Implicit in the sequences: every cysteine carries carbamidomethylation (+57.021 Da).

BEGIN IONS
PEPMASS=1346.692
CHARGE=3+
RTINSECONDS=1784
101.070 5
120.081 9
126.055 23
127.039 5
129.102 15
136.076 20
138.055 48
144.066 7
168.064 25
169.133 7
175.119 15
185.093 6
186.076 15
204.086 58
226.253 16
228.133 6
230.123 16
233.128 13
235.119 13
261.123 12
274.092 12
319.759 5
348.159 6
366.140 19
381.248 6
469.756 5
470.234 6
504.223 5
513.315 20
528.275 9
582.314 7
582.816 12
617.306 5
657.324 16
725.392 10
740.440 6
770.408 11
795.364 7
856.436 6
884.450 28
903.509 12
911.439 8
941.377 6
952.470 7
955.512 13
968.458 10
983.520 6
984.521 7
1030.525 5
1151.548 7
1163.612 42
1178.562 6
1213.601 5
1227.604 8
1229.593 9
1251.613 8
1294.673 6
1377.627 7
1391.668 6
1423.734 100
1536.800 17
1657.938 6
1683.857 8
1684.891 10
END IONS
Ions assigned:
| m/z | ion |
|---|---|
| 175.119 | y(1) +R |
| 513.315 | y(5) |
| 740.440 | y(7) +AK[Formyl] |
| 903.509 | y(8) +Y |
| 1163.612 | y(10) +PY |
| 582.314 | y(10)(2+) |
| 1423.734 | y(12) +PY |
| 1536.800 | y(13) +L |
| 1683.857 | y(14) +F |
| 261.123 | b(2) +YP |
| 348.159 | b(3) +S |
| 795.364 | b(7) |
| 1377.627 | b(11) |
| 1251.613 | b(21)(2+) |
| 233.128 | a(2) |
| 381.248 | PVAL internal |
| 470.234 | INNQ internal |
| 504.223 | NNQF internal |
| 101.070 | Imm-Q |
| 120.081 | Imm-F |
| 136.076 | Imm-Y |
Putative peptide: YPSYGLNYYQQKPVALINNQFLPYPYYAK[Formyl]PAAVR (prob. 40%); other (prob. 60%)
Observed mass: 4037.054 Da

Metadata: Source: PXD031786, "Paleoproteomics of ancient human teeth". The sample comes from Homo sapiens. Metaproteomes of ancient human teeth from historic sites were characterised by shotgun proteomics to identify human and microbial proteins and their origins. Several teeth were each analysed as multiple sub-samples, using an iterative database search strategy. The sample: material: ancient tooth. Proteins were proteolysed with trypsin. Data acquired on Orbitrap Exploris 480.